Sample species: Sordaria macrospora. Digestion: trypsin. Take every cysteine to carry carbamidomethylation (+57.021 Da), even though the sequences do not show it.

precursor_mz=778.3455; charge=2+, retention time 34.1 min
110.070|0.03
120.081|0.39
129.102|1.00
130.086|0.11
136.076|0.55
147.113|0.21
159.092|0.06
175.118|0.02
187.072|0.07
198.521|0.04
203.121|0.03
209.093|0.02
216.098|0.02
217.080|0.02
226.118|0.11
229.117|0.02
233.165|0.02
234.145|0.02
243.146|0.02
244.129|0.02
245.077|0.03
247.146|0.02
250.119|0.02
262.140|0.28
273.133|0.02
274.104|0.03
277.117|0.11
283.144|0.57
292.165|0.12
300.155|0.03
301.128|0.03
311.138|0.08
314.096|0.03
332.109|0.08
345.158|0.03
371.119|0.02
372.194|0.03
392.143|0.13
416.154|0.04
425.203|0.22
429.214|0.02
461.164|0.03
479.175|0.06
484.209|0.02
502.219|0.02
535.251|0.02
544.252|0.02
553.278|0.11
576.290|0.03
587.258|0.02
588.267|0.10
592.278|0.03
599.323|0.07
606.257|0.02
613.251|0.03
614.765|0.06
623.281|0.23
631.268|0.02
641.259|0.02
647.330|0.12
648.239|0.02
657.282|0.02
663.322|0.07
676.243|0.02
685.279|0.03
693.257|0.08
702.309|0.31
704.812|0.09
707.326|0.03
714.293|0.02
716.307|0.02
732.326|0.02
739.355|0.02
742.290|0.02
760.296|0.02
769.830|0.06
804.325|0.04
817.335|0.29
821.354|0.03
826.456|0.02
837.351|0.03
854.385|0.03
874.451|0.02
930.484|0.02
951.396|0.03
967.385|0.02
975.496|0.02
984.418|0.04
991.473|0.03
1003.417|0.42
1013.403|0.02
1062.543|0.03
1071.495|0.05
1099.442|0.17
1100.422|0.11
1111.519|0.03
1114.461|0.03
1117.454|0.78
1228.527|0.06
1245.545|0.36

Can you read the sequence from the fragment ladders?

Neutral mass 1554.676 Da (precursor m/z 778.3455, 2+).

Reading from the C-terminal end, the y series starts at water plus a proton (19.018):
y1 147.113: +128.095 = K
y2 262.140: +115.027 = D
y3 425.203: +163.063 = Y
y4 588.267: +163.064 = Y
y5 702.309: +114.042 = N
y6 817.335: +115.026 = D
y7 1003.417: +186.082 = W
y8 1117.454: +114.037 = N
y9 1245.545: +128.091 = K
Mass difference, last y ion to MH+: 310.14 = a gap consistent with F + Y

Reading the b ions from the N-terminus, with a proton (1.007) as the start:
b2 311.138: +310.131 = a gap consistent with F + Y
b4 553.278: +242.140 = a gap consistent with E + L/I, or K + N
b5 739.355: +186.077 = W
b6 854.385: +115.030 = D

From these steps alone: [gap 310.131]KNWDNYYDK.

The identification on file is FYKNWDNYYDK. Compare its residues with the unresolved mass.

- FY: calculated 310.132, observed 310.131
Its calculated mass is 1554.678 Da, and the precursor gives 1554.676.

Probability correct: 99%
Fragment ions:
  120.08 imm. F
  129.10 y1-H2O
  130.09 y1-NH3
  136.08 imm. Y
  147.11 y1
  159.09 imm. W
  243.15 int(KN)
  244.13 y2-H2O
  262.14 y2
  273.13 int(NW-CO)
  283.14 a2
  292.17 int(YK)
  301.13 int(NW)
  311.14 b2
  416.15 int(NWD)
  425.20 y3
  544.25 int(KNWD)
  553.28 b4
  588.27 y4
  614.77 y9-NH3^2
  623.28 y9^2
  685.28 y5-NH3
  702.31 y5
  704.81 y10^2
  739.36 b5
  769.83 parent-NH3^2
  817.34 y6
  837.35 b6-NH3
  854.39 b6
  951.40 b7-NH3
  1003.42 y7
  1099.44 y8-H2O
  1100.42 y8-NH3
  1114.46 b8-NH3
  1117.45 y8
  1228.53 y9-NH3
  1245.55 y9